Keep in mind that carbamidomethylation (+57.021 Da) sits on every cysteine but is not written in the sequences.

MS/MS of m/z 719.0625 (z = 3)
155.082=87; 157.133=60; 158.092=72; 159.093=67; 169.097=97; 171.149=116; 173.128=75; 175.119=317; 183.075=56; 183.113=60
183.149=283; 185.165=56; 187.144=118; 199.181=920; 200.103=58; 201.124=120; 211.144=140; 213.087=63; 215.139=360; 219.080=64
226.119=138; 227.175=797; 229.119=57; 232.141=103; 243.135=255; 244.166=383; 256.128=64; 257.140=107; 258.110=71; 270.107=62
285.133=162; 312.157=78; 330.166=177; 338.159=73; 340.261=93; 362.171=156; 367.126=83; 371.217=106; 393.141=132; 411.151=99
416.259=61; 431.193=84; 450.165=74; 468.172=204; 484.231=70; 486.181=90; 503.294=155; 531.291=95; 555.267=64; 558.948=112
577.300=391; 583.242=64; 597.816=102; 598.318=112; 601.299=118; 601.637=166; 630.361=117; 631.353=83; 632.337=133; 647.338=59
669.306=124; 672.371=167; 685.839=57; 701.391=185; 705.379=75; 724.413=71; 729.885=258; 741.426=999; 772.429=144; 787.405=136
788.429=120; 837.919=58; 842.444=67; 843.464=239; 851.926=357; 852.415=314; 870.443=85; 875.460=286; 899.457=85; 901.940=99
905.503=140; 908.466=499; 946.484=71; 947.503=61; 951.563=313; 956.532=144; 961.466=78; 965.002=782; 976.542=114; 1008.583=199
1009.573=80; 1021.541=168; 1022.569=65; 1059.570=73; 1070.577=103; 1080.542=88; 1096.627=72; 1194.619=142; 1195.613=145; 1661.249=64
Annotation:
y1+ +R 175.119
y5+ 503.294
y6+ +E 632.337
y8+ +GV 788.429
y9+ +S 875.460
y10+ +A 946.484
y11+ +I 1059.570
y13++ +RQ 672.371
y14++ +D 729.885
y15++ +D 787.405
y16++ +E 851.926
y17++ +I 908.466
y18++ +L 965.002
y19++ +L 1021.541
b2+ +IL 227.175
b3+ +L 340.261
b18++ 947.503
y1-NH3+ 158.092
y17-H2O++ 899.457
a2+ 199.181
int(EAG) 258.110
Candidate: ILLIEDDRQIASGVEAGLSR
Match confidence: near certain
Error: +0.6 ppm; Share of listed intensity explained: 35%; Bonds covered: 15 of 19; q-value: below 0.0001; Protein's organism: Cupriavidus metallidurans; Observed mass: 2154.166 Da; Stretches of unproven order: R8-Q9, G13-V14, A16-L18

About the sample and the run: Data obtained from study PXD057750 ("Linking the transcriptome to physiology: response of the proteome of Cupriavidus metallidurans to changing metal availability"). This sample is of Cupriavidus metallidurans CH34 origin. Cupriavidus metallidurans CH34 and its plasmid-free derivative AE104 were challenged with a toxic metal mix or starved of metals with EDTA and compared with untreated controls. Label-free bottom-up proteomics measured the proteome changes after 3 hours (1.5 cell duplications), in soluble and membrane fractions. Sample details: medium: Tris-buffered mineral salt medium with sodium gluconate. Enzyme used for proteolysis: trypsin. Spectra were acquired by HCD fragmentation; the instrument was Orbitrap Exploris 480.